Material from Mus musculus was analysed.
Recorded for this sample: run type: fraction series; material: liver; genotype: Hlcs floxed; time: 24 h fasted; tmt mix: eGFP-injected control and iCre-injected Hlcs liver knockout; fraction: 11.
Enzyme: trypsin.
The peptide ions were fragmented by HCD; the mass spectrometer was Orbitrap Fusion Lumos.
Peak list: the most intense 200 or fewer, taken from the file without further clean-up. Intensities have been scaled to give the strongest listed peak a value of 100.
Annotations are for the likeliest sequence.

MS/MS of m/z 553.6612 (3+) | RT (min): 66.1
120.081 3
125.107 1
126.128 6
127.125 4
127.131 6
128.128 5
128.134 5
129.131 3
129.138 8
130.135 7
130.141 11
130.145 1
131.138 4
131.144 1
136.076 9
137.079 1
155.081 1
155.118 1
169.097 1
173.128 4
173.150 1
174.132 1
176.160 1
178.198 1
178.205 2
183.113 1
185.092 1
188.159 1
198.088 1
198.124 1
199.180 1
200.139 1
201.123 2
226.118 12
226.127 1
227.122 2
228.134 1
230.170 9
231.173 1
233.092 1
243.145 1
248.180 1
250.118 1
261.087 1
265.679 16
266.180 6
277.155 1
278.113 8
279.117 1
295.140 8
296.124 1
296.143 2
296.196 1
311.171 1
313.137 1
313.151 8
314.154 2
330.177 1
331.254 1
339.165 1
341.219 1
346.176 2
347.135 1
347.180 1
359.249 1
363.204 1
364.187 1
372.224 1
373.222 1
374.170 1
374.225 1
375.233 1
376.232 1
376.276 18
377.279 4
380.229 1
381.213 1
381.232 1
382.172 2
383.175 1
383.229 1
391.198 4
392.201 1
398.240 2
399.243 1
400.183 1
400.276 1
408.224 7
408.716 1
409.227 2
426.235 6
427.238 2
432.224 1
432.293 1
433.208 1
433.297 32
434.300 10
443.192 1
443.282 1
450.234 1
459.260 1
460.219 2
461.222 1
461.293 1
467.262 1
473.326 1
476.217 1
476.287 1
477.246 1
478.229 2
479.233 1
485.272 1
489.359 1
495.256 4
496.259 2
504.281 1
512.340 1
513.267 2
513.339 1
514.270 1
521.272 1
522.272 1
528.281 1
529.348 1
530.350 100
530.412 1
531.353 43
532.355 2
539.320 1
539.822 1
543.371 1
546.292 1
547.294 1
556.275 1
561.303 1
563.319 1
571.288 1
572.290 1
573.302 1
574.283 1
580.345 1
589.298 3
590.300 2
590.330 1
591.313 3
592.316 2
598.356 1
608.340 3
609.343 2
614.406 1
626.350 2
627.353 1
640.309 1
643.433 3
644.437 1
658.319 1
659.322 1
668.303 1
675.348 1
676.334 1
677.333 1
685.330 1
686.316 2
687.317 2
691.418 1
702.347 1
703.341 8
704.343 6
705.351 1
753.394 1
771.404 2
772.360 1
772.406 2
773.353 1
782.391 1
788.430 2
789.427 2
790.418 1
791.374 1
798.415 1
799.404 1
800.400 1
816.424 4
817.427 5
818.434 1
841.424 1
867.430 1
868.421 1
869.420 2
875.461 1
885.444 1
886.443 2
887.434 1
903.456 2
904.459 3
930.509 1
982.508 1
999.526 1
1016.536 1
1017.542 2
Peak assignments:
* 376.276 = y1 +K(tmt)
* 433.297 = y2 +G
* 530.350 = y3 +P
* 265.679 = y3²⁺
* 643.433 = y4 +L
* 201.123 = b2 +LS
* 426.235 = b4 +PQ
* 513.267 = b5 +S
* 626.350 = b6 +I
* 903.456 = b8 +YN
* 1016.536 = b9 +L
* 359.249 = y1-NH3
* 512.340 = y3-H2O
* 183.113 = b2-H2O
* 408.224 = b4-H2O
* 495.256 = b5-H2O
* 608.340 = b6-H2O
* 771.404 = b7-H2O
* 885.444 = b8-H2O
* 173.128 = a2
* 398.240 = a4
* 485.272 = a5
* 598.356 = a6
* 875.461 = a8
* 155.081 = int PG
* 185.092 = int SP
* 198.124 = int PQ-CO
* 200.139 = int NL-CO
* 226.118 = int PQ
* 228.134 = int NL
* 250.118 = int YN-CO
* 277.155 = int IY
* 278.113 = int YN
* 295.140 = int SPQ-H2O
* 313.151 = int SPQ
* 341.219 = int NLL
* 346.176 = int SIY-H2O
* 364.187 = int SIY
* 391.198 = int IYN
* 400.183 = int SPQS
* 478.229 = int SIYN
* 504.281 = int IYNL
* 589.298 = int PQSIY
* 703.341 = int PQSIYN
* 136.076 = Y immonium
* 230.170 = cleaved tag
* 126.128 = tag reporter
* 127.125 = tag reporter
* 127.131 = tag reporter
* 128.128 = tag reporter
* 128.134 = tag reporter
* 129.131 = tag reporter
* 129.138 = tag reporter
* 130.135 = tag reporter
* 130.141 = tag reporter
* 130.145 = tag reporter
* 131.138 = tag reporter
* 131.144 = tag reporter
* 137.079 = Y immonium iso1
* 174.132 = a2 iso1
* 227.122 = int PQ iso1
* 231.173 = cleaved tag iso1
* 266.180 = y3²⁺ iso1
* 279.117 = int YN iso1
* 296.143 = int SPQ-H2O iso1
* 314.154 = int SPQ iso1
* 347.180 = int SIY-H2O iso1
* 377.279 = y1 iso1
* 392.201 = int IYN iso1
* 399.243 = a4 iso1
* 409.227 = b4-H2O iso1
* 427.238 = b4 iso1
* 434.300 = y2 iso1
* 479.233 = int SIYN iso1
* 496.259 = b5-H2O iso1
* 513.339 = y3-H2O iso1
* 514.270 = b5 iso1
* 531.353 = y3 iso1
* 532.355 = y3 iso2
* 590.300 = int PQSIY iso1
* 627.353 = b6 iso1
* 644.437 = y4 iso1
* 704.343 = int PQSIYN iso1
* 705.351 = int PQSIYN iso2
* 772.406 = b7-H2O iso1
Putative IDs:
1) LSPQSIYNLLPGK(tmt) | very strong, 99%
Molecular formula: C74[13C]4H128N17[15N]O21
Monoisotopic mass: 1657.9606 Da
Protein match: Pregnancy zone protein (Pzp, Q61838)
Residues: 612-624
Taxon: Mus musculus
Residues the ladder does not order: L1-S2, P3-Q4, Y7-N8